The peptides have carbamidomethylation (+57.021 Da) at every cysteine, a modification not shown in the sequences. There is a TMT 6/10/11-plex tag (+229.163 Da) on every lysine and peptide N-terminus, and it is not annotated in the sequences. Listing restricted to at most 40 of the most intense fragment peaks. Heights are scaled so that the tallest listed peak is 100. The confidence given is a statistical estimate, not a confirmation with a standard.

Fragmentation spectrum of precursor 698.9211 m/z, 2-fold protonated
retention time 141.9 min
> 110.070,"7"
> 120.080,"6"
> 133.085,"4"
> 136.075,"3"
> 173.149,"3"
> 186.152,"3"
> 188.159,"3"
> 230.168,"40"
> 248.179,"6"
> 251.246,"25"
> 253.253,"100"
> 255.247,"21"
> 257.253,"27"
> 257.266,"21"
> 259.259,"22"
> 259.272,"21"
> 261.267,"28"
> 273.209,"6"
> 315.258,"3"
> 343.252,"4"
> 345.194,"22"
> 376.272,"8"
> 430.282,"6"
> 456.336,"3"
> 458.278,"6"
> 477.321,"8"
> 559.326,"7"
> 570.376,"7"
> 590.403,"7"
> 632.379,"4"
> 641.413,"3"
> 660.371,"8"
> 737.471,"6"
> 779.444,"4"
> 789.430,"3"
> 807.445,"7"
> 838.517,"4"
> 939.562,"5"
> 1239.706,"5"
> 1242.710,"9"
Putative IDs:
1. DITTFLTK [99%]
Molecular formula: C59[13C]8H111N11[15N]2O18 | Calculated monoisotopic mass: 1395.8379 Da | Precursor mass error: -7.3 ppm | Intensity explained: 31% | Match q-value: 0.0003 | Observed mass: 1395.828 Da
Matched peaks: [(376.272, "y1"), (477.321, "y2"), (590.403, "y3"), (737.471, "y4"), (838.517, "y5"), (939.562, "y6"), (345.194, "b1"), (458.278, "b2"), (559.326, "b3"), (660.371, "b4"), (807.445, "b5"), (789.430, "b5-H2O"), (430.282, "a2"), (632.379, "a4"), (779.444, "a5"), (120.080, "Imm-F"), (230.168, "tag ion")]

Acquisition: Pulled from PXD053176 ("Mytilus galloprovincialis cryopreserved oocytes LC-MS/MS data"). The biological source of the sample is Mytilus galloprovincialis. The sample: material: oocytes; multiplexed conditions: seawater control, DMSO 1.5 M, ethylene glycol 1.5 M, each cryoprotectant with flash freezing or monitored slow freezing; fraction: 7. The peptides come from proteins digested with trypsin. Spectra were acquired on LTQ Orbitrap Elite.